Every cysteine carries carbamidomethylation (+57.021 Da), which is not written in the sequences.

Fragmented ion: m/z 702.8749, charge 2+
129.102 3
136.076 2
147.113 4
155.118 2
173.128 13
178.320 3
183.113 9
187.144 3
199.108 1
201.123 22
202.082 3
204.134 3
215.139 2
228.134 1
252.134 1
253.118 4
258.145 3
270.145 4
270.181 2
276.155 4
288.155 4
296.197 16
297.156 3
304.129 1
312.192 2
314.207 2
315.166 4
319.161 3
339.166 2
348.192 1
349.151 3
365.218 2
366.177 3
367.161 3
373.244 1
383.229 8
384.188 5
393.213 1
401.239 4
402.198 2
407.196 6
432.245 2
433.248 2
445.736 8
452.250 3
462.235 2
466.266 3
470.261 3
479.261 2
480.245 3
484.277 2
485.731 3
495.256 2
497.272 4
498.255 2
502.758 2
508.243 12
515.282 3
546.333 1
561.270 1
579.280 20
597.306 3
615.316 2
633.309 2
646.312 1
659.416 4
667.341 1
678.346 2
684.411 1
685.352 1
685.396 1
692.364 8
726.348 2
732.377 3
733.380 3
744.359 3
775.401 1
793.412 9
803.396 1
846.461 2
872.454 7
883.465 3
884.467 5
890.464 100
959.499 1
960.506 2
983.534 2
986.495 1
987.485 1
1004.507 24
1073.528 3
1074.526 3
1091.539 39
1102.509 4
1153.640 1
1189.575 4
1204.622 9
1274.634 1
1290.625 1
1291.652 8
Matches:
1. LSLSNPTIATMEK 99%
Molecular formula: C60H105N15O21S
Theoretical neutral mass: 1403.7330 Da
Precursor mass error: +1.6 ppm
Intensity explained: 75%
Neutral mass: 1403.735 Da
Residues the ladder does not order: none
Peak annotations:
| m/z | ion |
|---|---|
| 129.102 | y1-18 |
| 147.113 | y1 |
| 173.128 | a2 |
| 183.113 | b2-18 |
| 199.108 | int. PT |
| 201.123 | b2 |
| 202.082 | int. SN |
| 258.145 | y2-18 |
| 270.145 | int. SLS-18 |
| 276.155 | y2 |
| 288.155 | int. SLS |
| 296.197 | b3-18 |
| 297.156 | int. LSN-18 |
| 312.192 | int. PTI |
| 314.207 | b3 |
| 315.166 | int. LSN |
| 373.244 | a4 |
| 383.229 | b4-18 |
| 401.239 | b4 |
| 402.198 | int. SLSN |
| 407.196 | y3 |
| 445.736 | y8^2 |
| 484.277 | int. PTIAT |
| 497.272 | b5-18 |
| 498.255 | b5-17 |
| 502.758 | y9^2 |
| 508.243 | y4 |
| 515.282 | b5 |
| 561.270 | y5-18 |
| 579.280 | y5 |
| 615.316 | int. PTIATM |
| 692.364 | y6 |
| 775.401 | y7-18 |
| 793.412 | y7 |
| 872.454 | y8-18 |
| 890.464 | y8 |
| 986.495 | y9-18 |
| 987.485 | y9-17 |
| 1004.507 | y9 |
| 1073.528 | y10-18 |
| 1091.539 | y10 |
| 1204.622 | y11 |
| 1274.634 | y12-17 |
| 1291.652 | y12 |
Likely co-fragmented peptide: LTNDNLVDELEK/2 at m/z 701.86, with b2 215.139, y5 633.309, y6 732.377, y8 959.499, y9 1074.526

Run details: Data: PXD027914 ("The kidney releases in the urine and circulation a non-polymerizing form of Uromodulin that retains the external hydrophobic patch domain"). Recorded for this sample: organism: Homo sapiens; method: Orbitrap Fusion Lumos, trypsin digest, EThcD. Protease for the digest: trypsin. Note that fragmentation was by HCD.